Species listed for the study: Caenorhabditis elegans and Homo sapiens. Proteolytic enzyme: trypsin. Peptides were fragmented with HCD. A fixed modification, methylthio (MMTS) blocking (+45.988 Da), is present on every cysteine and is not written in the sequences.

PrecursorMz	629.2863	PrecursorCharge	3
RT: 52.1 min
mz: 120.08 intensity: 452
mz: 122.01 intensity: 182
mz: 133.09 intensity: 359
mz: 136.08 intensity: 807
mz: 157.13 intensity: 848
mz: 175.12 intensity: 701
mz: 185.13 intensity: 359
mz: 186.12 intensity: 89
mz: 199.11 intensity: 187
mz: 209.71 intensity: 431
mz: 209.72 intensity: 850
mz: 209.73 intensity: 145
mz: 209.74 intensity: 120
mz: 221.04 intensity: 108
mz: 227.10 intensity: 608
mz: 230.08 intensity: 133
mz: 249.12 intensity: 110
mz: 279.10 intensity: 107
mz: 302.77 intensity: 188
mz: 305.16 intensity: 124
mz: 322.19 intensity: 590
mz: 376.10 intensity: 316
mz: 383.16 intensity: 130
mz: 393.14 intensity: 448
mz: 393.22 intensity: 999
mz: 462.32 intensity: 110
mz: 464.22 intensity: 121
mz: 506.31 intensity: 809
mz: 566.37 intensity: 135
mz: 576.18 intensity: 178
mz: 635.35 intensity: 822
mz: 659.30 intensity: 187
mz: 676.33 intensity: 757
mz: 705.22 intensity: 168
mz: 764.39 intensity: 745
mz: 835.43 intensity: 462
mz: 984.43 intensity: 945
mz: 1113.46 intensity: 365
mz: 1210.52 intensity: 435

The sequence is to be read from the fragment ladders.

The precursor ion at m/z 629.2863 carries charge 3+, so its neutral mass is 1884.837 Da.

The y series goes from the C-terminus, and its starting value is water plus a proton (19.018):
y1 175.12: +156.10 = R
y2 322.19: +147.07 = F
y3 393.22: +71.03 = A
y4 506.31: +113.09 = L/I
y5 635.35: +129.04 = E
y6 764.39: +129.04 = E
y7 835.43: +71.04 = A
y8 984.43: +149.00 = C(+45.99)
y9 1113.46: +129.03 = E
y10 1210.52: +97.06 = P
From the last y ion up to MH+: 675.32 = an unresolved gap

b series, reading in from the N-terminus, initial value a proton (1.007):
b2 185.13: +184.12 = a gap that could be A + L/I
b(n) 676.33: +491.20 = an unresolved gap

Putting the steps together: <gap 184.12><gap 491.20>PECAEELAFR. This is not a full sequence. Any L could be I.

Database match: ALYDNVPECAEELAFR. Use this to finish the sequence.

The gap of 184.12 is AL, calculated 184.121.
The gap of 491.20 is YDNV, calculated 491.202.
Whole peptide: calculated 1884.839 Da, measured 1884.837.

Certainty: high
What each peak is: 393.22: y(3), 984.43: y(8), 157.13: a(2), 635.35: y(5), 506.31: y(4), 136.08: Imm-Y, 676.33: b(6), 764.39: y(6), 175.12: y(1), 227.10: int PE, 322.19: y(2), 835.43: y(7), 120.08: Imm-F, 393.14: int YDN, 1210.52: y(10), 1113.46: y(9), 185.13: b(2), 376.10: int PEC, 659.30: b(6)-NH3, 199.11: int PE-CO, 576.18: int PECAE, 705.22: int PECAEE, 230.08: int DN, 305.16: y(2)-NH3, 221.04: int CA, 279.10: int YD